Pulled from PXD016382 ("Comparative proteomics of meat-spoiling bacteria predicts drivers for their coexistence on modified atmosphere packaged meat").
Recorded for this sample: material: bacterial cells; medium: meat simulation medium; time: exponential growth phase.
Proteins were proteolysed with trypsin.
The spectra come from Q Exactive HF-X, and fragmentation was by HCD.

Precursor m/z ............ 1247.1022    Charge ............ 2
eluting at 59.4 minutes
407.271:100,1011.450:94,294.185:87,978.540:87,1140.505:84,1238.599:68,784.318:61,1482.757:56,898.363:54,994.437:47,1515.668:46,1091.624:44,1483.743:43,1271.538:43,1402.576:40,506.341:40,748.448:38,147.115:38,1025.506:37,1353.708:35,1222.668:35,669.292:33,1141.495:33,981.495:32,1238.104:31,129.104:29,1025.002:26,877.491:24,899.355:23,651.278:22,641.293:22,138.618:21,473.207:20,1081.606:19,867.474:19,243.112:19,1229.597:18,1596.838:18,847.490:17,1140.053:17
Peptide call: TLDDSHDNIEMMITENQVLFK
P(correct): 99%
Modifications: none; Formula: C106H169N27O38S2; Theoretical neutral mass: 2492.1563 Da; Share of listed intensity explained: 86%; Cleavages seen: 16 of 20; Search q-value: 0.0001; From protein: Beta sliding clamp (dnaN, A0AAW9JT78); Protein's organism: Carnobacterium maltaromaticum
Peak labels:
m/z 129.104: y1-H2O
m/z 147.115: y1
m/z 243.112: NQ internal
m/z 294.185: y2
m/z 407.271: y3
m/z 473.207: TENQ internal
m/z 506.341: y4
m/z 641.293: a6
m/z 651.278: b6-H2O
m/z 669.292: b6
m/z 748.448: y6
m/z 784.318: b7
m/z 877.491: y7
m/z 898.363: b8
m/z 978.540: y8
m/z 981.495: y16++
m/z 994.437: b17++
m/z 1011.450: b9
m/z 1025.002: y17++
m/z 1025.506: y17++ isotope
m/z 1091.624: y9
m/z 1140.505: b10
m/z 1222.668: y10
m/z 1238.104: precursor-H2O++
m/z 1238.599: precursor-NH3++
m/z 1271.538: b11
m/z 1353.708: y11
m/z 1402.576: b12
m/z 1482.757: y12
m/z 1515.668: b13